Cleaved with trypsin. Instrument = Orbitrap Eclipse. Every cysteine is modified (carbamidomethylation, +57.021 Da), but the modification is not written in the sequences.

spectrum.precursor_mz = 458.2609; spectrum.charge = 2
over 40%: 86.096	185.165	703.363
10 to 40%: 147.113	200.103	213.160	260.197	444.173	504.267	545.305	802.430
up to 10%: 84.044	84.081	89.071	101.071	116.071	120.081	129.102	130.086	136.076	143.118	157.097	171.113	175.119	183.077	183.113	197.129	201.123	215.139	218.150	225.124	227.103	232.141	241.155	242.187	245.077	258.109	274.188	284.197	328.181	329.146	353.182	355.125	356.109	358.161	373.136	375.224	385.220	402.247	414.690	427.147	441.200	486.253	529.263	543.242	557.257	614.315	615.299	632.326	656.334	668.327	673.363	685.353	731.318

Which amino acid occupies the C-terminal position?
K (lysine).

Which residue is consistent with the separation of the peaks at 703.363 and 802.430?
Here the gap is 99.067, a match for valine (V) with its residue mass of 99.068.

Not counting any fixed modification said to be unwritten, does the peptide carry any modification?
No, none to report.

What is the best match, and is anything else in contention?
LVAQEDIK, probability 99%

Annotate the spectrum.
| m/z | ion |
|---|---|
| 84.044 | Imm-E-H2O |
| 84.081 | Imm-K-NH3 |
| 86.096 | Imm-L/I |
| 101.071 | Imm-Q |
| 129.102 | y1-H2O |
| 130.086 | y1-NH3 |
| 143.118 | internal VA-CO |
| 147.113 | y1 |
| 171.113 | internal VA |
| 185.165 | a2 |
| 200.103 | internal AQ |
| 213.160 | b2 |
| 242.187 | y2-H2O |
| 245.077 | internal ED |
| 258.109 | internal QE |
| 260.197 | y2 |
| 284.197 | b3 |
| 329.146 | internal AQE |
| 355.125 | internal QED-H2O |
| 358.161 | internal EDI |
| 373.136 | internal QED |
| 375.224 | y3 |
| 444.173 | internal AQED |
| 486.253 | y4-H2O |
| 504.267 | y4 |
| 614.315 | y5-H2O |
| 615.299 | y5-NH3 |
| 632.326 | y5 |
| 685.353 | y6-H2O |
| 703.363 | y6 |
| 802.430 | y7 |